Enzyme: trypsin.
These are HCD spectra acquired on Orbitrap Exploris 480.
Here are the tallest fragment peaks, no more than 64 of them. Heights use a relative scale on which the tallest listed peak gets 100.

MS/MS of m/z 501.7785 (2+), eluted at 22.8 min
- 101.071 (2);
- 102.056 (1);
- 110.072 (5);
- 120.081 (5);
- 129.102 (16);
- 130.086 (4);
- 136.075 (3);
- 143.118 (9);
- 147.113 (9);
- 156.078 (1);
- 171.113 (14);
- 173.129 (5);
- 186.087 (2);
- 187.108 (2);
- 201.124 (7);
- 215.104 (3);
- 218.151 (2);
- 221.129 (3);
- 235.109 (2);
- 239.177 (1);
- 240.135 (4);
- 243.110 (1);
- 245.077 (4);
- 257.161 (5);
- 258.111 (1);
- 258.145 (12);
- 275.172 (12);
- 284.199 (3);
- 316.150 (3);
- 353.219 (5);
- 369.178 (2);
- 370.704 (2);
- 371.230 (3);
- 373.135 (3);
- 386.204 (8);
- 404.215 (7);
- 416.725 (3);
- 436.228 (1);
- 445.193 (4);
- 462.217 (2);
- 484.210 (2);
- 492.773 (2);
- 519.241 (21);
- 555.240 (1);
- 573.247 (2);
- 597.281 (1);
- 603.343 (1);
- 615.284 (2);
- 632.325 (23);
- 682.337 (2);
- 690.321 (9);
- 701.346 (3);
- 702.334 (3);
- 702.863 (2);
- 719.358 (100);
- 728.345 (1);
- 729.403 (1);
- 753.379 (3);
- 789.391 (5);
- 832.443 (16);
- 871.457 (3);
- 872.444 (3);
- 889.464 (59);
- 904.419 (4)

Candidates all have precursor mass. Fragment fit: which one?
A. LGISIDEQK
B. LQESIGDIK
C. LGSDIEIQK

Choice A (LGISIDEQK).

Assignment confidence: near certain, 99%
Peaks accounted for: [(147.113, "y(1)"), (275.172, "y(2)"), (404.215, "y(3)"), (519.241, "y(4)"), (632.325, "y(5)"), (719.358, "y(6)"), (832.443, "y(7)"), (416.725, "y(7)++"), (889.464, "y(8)"), (171.113, "b(2)"), (284.199, "b(3)"), (371.230, "b(4)"), (129.102, "y(1)-H2O"), (130.086, "y(1)-NH3"), (257.161, "y(2)-H2O"), (258.145, "y(2)-NH3"), (386.204, "y(3)-H2O"), (701.346, "y(6)-H2O"), (702.334, "y(6)-NH3"), (871.457, "y(8)-H2O"), (872.444, "y(8)-NH3"), (436.228, "y(8)-H2O++"), (353.219, "b(4)-H2O"), (143.118, "a(2)"), (492.773, "parent-H2O++"), (173.129, "internal IS-CO"), (201.124, "internal IS"), (245.077, "internal DE"), (258.111, "internal EQ"), (316.150, "internal SID"), (373.135, "internal DEQ"), (445.193, "internal SIDE"), (101.071, "Q immonium"), (102.056, "E immonium")]